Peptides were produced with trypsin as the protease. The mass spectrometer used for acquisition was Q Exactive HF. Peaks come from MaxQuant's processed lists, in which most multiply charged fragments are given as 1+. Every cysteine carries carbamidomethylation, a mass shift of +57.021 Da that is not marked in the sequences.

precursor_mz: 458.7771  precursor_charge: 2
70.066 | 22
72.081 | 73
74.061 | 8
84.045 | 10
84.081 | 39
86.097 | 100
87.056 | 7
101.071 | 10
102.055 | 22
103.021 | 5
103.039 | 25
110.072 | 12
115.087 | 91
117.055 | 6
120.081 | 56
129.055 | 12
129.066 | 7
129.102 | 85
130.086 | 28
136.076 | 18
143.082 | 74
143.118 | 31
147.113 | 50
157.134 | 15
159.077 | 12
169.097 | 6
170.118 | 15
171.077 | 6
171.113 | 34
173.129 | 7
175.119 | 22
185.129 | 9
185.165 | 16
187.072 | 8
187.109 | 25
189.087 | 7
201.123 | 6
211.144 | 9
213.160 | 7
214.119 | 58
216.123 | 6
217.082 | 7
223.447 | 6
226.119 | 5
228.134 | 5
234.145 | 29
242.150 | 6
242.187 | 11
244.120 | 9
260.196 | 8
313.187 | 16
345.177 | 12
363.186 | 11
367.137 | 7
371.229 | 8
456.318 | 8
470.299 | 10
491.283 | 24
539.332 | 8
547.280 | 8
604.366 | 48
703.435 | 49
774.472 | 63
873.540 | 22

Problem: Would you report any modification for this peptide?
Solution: Yes, it carries carbamylation on the N-terminus.

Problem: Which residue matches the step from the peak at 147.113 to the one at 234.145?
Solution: For a gap of 87.032, the match is serine (S), with residue mass 87.032.

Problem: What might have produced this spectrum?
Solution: [+43.0058]-VAVIKESK (high)

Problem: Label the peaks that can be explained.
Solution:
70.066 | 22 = n/a
72.081 | 73 = imm V
74.061 | 8 = n/a
84.045 | 10 = imm E-H2O
84.081 | 39 = imm K-NH3
86.097 | 100 = imm L/I
87.056 | 7 = n/a
101.071 | 10 = n/a
102.055 | 22 = imm E
103.021 | 5 = n/a
103.039 | 25 = n/a
110.072 | 12 = n/a
115.087 | 91 = a1
117.055 | 6 = n/a
120.081 | 56 = n/a
129.055 | 12 = n/a
129.066 | 7 = n/a
129.102 | 85 = y1-H2O
130.086 | 28 = y1-NH3
136.076 | 18 = n/a
143.082 | 74 = b1
143.118 | 31 = int AV-CO
147.113 | 50 = y1
157.134 | 15 = n/a
159.077 | 12 = n/a
169.097 | 6 = n/a
170.118 | 15 = n/a
171.077 | 6 = n/a
171.113 | 34 = int AV
173.129 | 7 = n/a
175.119 | 22 = n/a
185.129 | 9 = n/a
185.165 | 16 = int VI-CO
187.072 | 8 = n/a
187.109 | 25 = n/a
189.087 | 7 = int ES-CO
201.123 | 6 = n/a
211.144 | 9 = n/a
213.160 | 7 = int VI
214.119 | 58 = b2
216.123 | 6 = n/a
217.082 | 7 = int ES
223.447 | 6 = n/a
226.119 | 5 = n/a
228.134 | 5 = n/a
234.145 | 29 = y2
242.150 | 6 = n/a
242.187 | 11 = int IK
244.120 | 9 = n/a
260.196 | 8 = n/a
313.187 | 16 = b3
345.177 | 12 = y3-H2O
363.186 | 11 = y3
367.137 | 7 = n/a
371.229 | 8 = int IKE
456.318 | 8 = n/a
470.299 | 10 = int VIKE
491.283 | 24 = y4
539.332 | 8 = n/a
547.280 | 8 = n/a
604.366 | 48 = y5
703.435 | 49 = y6
774.472 | 63 = y7
873.540 | 22 = n/a

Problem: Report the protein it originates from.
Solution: Acyl-CoA desaturase 1 (OLE1, P21147, Saccharomyces cerevisiae), residues 483 to 490.

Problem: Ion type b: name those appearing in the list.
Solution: b1, b2 and b3.

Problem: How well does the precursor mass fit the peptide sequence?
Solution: Calculated m/z 458.7767 implies an error of +0.8 ppm.